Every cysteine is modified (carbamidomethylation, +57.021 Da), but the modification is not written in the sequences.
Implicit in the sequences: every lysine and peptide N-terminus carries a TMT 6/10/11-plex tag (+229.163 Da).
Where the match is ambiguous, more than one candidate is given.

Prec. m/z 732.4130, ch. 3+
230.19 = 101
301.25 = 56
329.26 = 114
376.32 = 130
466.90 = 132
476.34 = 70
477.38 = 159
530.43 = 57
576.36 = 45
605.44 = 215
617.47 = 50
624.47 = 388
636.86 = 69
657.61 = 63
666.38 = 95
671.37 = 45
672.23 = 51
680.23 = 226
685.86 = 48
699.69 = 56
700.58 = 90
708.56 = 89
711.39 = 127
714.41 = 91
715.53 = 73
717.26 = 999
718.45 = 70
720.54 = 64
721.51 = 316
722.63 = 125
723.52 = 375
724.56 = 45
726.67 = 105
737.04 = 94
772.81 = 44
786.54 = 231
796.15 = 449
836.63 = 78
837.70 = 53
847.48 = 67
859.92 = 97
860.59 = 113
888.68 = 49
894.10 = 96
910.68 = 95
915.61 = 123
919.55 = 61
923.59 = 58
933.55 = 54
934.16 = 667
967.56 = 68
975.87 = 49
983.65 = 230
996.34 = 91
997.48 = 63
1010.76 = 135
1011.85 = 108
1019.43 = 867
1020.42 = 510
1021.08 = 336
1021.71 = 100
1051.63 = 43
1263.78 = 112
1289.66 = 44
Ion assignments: y1 at 376.32; y2 at 477.38; y3 at 624.47; y4 at 723.52; y5 at 836.63; y6 at 923.59; y9 at 1263.78; y12^2 at 796.15; y14^2 at 934.16; b1 at 329.26; b2 at 476.34; b3 at 605.44; b6^2 at 466.90; b9^2 at 636.86; b10^2 at 680.23; b11^2 at 737.04; b12^2 at 786.54; b13^2 at 859.92; b14^2 at 910.68; b6-NH3 at 915.61; b10-H2O^2 at 671.37; a1 at 301.25; precursor-H2O^3 at 726.67; y4 13C at 724.56; y5 13C at 837.70
Peptide matches:
- VFEGNRPT[+27.9949]NSIVFTK: 0.80
- VFEGNRPTNS[+27.9949]IVFTK: 0.05
From protein: Glucose-6-phosphate isomerase (GPI, P06744); Species: Homo sapiens

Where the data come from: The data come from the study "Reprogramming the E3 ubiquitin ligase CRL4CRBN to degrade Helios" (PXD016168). Organism: Homo sapiens. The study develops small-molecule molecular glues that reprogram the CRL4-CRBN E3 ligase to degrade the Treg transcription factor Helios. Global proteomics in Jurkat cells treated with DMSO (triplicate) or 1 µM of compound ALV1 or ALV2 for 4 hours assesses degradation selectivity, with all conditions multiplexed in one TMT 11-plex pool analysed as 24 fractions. Urea lysis, reduction/alkylation, methanol/chloroform precipitation, LysC/trypsin digestion, TMT 11-plex labelling, high-pH reversed-phase fractionation into 24 pooled fractions; nanoLC 190 min gradient on Orbitrap Fusion Lumos. Recorded for this sample: run type: fraction series; strain: Jurkat; material: cells; health: T-cell acute lymphoblastic leukemia cell line; time: 4 hours; tmt channels: vehicle (DMSO) x3, ALV1 1 µM, ALV2 1 µM; fraction: 13. Proteins were subjected to digestion with trypsin. Acquisition: CID on Orbitrap Fusion Lumos. Fragment m/z values are accurate only to about 0.5.